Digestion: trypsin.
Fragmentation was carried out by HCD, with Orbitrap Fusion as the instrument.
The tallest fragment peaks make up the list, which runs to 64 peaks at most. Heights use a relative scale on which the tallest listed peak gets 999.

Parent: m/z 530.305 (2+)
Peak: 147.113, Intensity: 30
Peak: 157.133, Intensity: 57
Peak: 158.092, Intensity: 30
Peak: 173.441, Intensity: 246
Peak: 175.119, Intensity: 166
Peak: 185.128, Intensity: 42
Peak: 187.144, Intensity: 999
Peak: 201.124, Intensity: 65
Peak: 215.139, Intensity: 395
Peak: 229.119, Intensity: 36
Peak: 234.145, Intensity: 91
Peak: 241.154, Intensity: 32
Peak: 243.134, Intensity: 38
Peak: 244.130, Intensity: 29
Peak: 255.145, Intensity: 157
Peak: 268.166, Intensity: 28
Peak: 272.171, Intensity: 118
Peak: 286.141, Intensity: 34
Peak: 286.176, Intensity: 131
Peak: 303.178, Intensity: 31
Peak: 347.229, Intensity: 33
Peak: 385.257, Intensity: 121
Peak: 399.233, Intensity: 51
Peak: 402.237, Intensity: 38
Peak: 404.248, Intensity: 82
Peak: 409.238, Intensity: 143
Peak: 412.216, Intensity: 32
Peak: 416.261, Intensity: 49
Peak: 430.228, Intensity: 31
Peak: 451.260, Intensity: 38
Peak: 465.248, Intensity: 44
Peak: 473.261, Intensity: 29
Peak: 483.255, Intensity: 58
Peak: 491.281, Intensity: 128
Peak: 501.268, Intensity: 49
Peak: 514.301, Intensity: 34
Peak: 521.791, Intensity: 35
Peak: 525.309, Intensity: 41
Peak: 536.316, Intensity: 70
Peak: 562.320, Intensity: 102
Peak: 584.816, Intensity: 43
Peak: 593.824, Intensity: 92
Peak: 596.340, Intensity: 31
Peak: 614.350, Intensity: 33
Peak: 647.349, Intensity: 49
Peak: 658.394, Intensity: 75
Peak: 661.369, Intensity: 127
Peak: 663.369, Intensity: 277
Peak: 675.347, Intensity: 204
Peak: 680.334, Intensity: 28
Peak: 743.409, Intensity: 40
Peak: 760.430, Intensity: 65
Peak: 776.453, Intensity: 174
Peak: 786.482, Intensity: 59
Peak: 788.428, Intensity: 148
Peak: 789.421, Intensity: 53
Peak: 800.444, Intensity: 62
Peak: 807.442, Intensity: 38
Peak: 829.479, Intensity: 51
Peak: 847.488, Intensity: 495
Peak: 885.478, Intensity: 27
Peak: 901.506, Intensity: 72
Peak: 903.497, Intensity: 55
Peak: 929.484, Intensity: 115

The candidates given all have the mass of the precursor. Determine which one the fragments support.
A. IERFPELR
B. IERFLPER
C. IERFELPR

C. Looking at matched b and y ions, we get 7 for A, 7 for B and 11 for C.

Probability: 90%
Explained peaks: a2 at 215.139 | b5 at 675.347 | y1 at 175.119 | y2-NH3 at 255.145 | b6 at 788.428 | y6²⁺ at 409.238 | y5 at 661.369 | y3 at 385.257 | y2 at 272.171 | y7-NH3 at 929.484 | a6 at 760.430 | y6-NH3 at 800.444 | b3 at 399.233 | a5 at 647.349 | y7-NH3²⁺ at 465.248 | b2 at 243.134 | precursor-NH3²⁺ at 521.791 | y4 at 514.301 | y1-NH3 at 158.092 | b7 at 885.478